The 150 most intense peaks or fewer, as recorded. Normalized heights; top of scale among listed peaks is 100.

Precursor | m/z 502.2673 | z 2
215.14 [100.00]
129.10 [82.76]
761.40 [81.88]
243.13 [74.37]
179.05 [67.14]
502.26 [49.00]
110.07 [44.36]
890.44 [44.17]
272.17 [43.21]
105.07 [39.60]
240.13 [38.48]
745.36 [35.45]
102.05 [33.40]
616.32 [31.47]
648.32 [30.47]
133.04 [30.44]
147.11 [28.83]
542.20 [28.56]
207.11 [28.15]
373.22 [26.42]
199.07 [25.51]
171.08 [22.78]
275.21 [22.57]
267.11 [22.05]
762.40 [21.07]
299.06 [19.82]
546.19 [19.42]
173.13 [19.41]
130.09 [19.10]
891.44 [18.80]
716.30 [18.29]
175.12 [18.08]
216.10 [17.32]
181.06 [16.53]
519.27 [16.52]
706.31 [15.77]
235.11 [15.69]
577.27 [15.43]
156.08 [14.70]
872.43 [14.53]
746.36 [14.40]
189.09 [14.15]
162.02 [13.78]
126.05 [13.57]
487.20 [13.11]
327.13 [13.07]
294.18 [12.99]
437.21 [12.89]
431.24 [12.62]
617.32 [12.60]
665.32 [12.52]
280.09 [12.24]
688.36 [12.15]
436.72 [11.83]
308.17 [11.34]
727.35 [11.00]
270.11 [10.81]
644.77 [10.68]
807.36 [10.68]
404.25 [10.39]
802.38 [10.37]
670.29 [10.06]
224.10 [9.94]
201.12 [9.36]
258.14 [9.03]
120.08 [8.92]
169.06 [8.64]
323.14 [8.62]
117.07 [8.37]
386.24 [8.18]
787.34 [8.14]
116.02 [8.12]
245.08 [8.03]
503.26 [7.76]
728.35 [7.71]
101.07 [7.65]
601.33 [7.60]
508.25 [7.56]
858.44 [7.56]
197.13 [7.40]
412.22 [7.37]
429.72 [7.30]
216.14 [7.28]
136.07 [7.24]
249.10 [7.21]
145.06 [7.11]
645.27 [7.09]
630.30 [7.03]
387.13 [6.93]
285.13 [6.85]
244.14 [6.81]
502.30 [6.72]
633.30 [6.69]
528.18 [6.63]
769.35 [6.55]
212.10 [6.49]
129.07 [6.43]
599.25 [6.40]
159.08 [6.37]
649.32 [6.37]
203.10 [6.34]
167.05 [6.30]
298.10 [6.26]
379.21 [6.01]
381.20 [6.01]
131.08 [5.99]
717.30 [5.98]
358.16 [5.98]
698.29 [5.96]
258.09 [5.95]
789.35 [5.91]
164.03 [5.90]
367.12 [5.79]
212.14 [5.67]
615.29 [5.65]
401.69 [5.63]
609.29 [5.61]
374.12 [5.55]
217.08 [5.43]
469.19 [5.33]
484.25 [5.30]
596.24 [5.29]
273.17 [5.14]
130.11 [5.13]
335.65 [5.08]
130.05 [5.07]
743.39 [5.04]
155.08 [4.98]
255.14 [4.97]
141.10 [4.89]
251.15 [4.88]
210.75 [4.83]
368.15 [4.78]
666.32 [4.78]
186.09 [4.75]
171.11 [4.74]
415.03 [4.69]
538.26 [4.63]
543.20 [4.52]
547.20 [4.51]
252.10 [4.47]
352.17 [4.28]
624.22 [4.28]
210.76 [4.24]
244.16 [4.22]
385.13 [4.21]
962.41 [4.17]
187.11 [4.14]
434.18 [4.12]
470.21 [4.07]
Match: IEIEDEKK
ID confidence: high, 99%
Mods: none | Calculated mass: 1002.5233 Da | Precursor error: -3.3 ppm | Matched intensity: 33% | Bonds covered: 7 of 7 | Protein: 40S ribosomal protein S6 (LOC116294612, A0A6P8HP05) | Residues: 16-23 | Measured neutral mass: 1002.520 Da | Specificity: one end was not made by the enzyme | Residues the ladder does not order: none
Peak identities: a2 215.14 | y1-H2O 129.10 | y6 761.40 | b2 243.13 | y7 890.44 | immonium E 102.05 | y5 648.32 | y1 147.11 | y2 275.21 | y6 isotope 762.40 | y1-NH3 130.09 | y7 isotope 891.44 | y4 519.27 | y7-H2O 872.43 | internal-EIED 487.20 | y7-NH3++ 437.21 | y7-H2O++ 436.72 | y3 404.25 | y3-H2O 386.24 | a2 isotope 216.14 | y5-H2O 630.30 | b2 isotope 244.14 | y5 isotope 649.32 | y6++ 381.20 | internal-IED 358.16 | internal-EDE 374.12 | y1-H2O isotope 130.11 | y6-H2O 743.39

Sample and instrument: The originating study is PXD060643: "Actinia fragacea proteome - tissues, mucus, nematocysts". Source organism: Actinia fragacea. Peptides were produced with trypsin as the protease. The peptide ions were fragmented by HCD; the mass spectrometer was Q Exactive HF.